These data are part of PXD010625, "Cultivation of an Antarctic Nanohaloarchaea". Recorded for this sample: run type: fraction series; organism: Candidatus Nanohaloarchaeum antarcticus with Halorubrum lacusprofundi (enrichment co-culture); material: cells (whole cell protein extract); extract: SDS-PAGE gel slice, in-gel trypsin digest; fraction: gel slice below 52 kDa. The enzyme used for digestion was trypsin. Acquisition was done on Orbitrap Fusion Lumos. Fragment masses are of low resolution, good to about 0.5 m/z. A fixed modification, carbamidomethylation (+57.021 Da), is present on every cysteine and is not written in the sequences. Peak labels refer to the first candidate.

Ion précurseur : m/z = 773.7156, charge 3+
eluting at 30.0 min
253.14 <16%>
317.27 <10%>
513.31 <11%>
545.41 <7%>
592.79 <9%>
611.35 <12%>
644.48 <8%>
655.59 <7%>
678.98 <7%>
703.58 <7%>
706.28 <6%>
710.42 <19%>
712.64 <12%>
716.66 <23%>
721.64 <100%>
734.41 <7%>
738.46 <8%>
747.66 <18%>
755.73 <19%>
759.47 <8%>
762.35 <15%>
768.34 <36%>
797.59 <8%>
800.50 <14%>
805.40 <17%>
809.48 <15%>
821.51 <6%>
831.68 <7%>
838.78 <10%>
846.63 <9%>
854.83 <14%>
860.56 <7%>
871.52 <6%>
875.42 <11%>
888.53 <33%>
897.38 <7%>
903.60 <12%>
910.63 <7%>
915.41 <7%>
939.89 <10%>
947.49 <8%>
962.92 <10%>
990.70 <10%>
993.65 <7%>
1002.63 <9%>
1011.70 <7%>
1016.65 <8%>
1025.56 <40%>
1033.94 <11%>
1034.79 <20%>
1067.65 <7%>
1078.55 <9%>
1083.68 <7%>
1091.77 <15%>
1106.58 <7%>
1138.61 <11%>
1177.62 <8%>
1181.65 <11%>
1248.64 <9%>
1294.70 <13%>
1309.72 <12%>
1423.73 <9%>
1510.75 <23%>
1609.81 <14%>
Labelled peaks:
- y3, 317.27
- y5, 545.41
- y6, 644.48
- y8, 888.53
- y9, 1025.56
- y9^2, 513.31
- y10, 1138.61
- y12, 1309.72
- y12^2, 655.59
- y13, 1423.73
- y13^2, 712.64
- y14, 1510.75
- y14^2, 755.73
- y15, 1609.81
- y15^2, 805.40
- y16^2, 854.83
- y18^2, 939.89
- y19^2, 990.70
- y20^2, 1033.94
- y21^2, 1091.77
- b2, 253.14
- b6, 611.35
- b7, 710.42
- b8, 809.48
- b11, 1067.65
- b12, 1181.65
- b13, 1294.70
- b14^2, 716.66
- b16^2, 838.78
- y8-17, 871.52
- y13-18^2, 703.58
Putative IDs:
#1 HDSTGLVVSNGNLHDEVLDAAR | 99%
Mods: none
Molecular formula: C96H155N31O36
Monoisotopic mass: 2318.1251 Da
Precursor mass error: -0.1 ppm
Intensity explained: 51%
Backbone bonds with an ion: 16 of 21
Measured neutral mass: 2318.125 Da
Order not fixed by the main ion series: G5-L6, D15-E16, L18-D19, A20-R22